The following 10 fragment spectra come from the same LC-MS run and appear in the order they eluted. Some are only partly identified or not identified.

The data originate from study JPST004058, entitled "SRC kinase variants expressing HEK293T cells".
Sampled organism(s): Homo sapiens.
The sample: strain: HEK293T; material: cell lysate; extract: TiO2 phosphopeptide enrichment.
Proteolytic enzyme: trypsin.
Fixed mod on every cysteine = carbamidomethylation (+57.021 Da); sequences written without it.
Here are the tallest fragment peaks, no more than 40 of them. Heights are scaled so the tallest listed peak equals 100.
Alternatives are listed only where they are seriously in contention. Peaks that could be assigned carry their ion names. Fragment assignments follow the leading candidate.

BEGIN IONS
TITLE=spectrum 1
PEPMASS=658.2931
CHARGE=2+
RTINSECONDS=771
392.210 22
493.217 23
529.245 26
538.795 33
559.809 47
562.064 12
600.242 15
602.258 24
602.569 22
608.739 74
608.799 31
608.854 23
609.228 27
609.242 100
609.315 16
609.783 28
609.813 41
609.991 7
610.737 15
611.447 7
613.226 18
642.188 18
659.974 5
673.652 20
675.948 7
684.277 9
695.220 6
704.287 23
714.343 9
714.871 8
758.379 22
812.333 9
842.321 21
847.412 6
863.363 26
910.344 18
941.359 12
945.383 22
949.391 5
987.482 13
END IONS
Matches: no peptide assigned

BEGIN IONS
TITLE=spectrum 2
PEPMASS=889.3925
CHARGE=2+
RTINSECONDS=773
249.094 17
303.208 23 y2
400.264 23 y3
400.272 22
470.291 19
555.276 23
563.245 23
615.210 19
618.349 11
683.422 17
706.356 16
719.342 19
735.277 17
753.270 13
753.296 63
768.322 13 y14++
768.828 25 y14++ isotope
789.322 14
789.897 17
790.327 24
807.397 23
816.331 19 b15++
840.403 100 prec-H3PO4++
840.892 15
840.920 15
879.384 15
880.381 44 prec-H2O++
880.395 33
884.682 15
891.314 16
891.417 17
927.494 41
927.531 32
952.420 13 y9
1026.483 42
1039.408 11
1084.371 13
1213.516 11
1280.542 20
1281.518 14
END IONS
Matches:
- EITSHEEGGGDVS[Phospho]PRK (prob. 85%)

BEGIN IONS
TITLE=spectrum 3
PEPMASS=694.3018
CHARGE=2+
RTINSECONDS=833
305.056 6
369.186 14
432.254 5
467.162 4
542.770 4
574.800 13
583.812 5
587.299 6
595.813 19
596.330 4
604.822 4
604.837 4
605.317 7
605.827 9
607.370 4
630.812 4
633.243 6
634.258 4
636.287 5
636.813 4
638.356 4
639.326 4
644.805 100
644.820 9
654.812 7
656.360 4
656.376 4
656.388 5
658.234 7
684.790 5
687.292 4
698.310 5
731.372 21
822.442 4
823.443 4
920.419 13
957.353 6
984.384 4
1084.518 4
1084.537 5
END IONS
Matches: no peptide assigned

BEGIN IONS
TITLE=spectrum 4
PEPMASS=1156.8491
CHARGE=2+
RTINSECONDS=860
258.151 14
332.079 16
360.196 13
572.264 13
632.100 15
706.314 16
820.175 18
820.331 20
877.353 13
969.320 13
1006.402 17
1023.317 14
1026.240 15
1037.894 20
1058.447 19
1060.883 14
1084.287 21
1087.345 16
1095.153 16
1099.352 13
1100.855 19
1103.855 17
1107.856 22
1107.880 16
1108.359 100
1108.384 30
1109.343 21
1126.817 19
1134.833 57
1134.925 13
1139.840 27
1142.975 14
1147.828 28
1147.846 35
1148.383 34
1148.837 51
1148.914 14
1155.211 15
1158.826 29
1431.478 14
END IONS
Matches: unknown

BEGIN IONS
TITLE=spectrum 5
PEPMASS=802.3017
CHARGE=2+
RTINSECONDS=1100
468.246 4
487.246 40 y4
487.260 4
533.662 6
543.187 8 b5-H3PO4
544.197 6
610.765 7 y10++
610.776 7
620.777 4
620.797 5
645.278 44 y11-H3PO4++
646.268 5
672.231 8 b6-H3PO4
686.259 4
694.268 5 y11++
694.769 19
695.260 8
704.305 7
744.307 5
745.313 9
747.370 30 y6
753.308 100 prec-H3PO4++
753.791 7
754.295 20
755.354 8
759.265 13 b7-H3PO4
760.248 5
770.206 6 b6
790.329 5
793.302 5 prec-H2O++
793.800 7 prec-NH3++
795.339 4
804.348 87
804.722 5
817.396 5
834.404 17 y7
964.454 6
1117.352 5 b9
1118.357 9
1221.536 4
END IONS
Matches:
- SES[Phospho]PCESPYPNEK (prob. 99%)

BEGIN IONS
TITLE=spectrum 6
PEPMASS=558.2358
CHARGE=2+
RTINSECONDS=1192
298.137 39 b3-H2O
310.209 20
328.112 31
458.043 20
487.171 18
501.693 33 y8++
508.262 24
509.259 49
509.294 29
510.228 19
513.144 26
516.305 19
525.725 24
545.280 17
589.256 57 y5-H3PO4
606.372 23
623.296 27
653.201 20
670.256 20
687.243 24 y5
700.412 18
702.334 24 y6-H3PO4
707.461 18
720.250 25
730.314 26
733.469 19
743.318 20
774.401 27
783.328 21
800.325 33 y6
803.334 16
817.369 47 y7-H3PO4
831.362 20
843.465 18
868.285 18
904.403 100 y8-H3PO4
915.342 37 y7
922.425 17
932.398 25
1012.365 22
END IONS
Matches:
- LSDLDS[Phospho]ETR (prob. 80%)
- LSDLDSET[Phospho]R (prob. 20%)
These differ only in where the modification sits.

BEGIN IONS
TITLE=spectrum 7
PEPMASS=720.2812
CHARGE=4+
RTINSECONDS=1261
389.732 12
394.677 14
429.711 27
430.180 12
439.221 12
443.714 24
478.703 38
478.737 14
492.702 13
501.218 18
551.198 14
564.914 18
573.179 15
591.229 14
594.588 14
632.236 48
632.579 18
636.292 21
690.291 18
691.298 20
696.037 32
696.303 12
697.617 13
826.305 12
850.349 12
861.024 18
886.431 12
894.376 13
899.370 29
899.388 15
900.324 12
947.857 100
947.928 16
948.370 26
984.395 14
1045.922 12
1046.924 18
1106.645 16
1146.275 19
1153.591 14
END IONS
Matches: no confident match

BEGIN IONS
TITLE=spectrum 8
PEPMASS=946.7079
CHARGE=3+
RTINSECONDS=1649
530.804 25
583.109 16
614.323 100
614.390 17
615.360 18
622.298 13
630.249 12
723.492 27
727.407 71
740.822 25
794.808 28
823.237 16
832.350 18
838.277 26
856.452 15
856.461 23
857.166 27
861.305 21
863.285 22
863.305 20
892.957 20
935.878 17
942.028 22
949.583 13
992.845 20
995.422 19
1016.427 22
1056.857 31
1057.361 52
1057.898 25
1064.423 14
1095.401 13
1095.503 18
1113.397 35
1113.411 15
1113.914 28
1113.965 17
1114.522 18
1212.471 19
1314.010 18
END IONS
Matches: not identified

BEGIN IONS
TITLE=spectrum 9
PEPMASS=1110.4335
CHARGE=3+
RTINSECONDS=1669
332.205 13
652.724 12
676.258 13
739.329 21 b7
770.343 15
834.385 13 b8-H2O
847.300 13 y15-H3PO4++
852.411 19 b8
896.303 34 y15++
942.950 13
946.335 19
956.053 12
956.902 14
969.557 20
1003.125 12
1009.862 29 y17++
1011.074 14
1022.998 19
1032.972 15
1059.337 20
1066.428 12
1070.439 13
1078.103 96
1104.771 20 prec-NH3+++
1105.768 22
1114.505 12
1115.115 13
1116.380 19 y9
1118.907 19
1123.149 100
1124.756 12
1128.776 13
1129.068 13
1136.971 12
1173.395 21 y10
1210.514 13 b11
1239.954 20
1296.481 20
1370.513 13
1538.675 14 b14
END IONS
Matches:
- AEEPPSQLDQDTQVQDMDEGS[Phospho]DDEEEGQK (prob. 90%)

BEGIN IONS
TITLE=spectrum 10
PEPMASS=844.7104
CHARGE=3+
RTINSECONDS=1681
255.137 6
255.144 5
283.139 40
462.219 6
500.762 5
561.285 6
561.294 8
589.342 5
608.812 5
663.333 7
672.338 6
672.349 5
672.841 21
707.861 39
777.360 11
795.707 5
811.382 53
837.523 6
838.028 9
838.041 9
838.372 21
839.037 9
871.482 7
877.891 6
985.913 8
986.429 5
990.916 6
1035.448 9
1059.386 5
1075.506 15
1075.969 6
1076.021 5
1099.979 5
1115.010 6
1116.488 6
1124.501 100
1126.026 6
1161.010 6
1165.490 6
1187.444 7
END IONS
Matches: not identified